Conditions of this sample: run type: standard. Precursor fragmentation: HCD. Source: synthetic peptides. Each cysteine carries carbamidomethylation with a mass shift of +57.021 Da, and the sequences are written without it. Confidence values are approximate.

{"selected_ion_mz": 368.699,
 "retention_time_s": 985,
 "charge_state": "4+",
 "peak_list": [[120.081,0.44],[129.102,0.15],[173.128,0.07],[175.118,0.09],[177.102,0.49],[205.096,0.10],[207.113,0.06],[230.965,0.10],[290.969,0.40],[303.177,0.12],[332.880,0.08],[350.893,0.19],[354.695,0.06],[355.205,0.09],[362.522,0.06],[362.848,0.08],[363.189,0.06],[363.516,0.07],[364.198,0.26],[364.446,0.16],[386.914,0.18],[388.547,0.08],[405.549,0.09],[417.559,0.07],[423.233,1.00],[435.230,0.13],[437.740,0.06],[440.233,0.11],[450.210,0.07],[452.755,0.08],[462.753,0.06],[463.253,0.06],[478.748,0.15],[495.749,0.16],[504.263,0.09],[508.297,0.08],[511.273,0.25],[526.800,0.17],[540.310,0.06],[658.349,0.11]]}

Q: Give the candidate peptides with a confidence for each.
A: GFSQKSNLVAHQR
ID confidence: 99%

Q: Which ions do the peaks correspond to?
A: [(120.081, "immonium F"), (175.118, "y1"), (177.102, "a2"), (205.096, "b2"), (303.177, "y2"), (364.198, "prec-H2O^4+"), (364.446, "prec-NH3^4+"), (423.233, "y11^3+"), (440.233, "y3"), (462.753, "y8^2+"), (463.253, "y8^2+ isotope"), (511.273, "y4"), (526.800, "y9^2+")]

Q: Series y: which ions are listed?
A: y1, y2, y3, y4, y8, y9 and y11.

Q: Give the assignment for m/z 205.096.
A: m/z 205.096: b2, the first 2 residues (GF), charge 1+.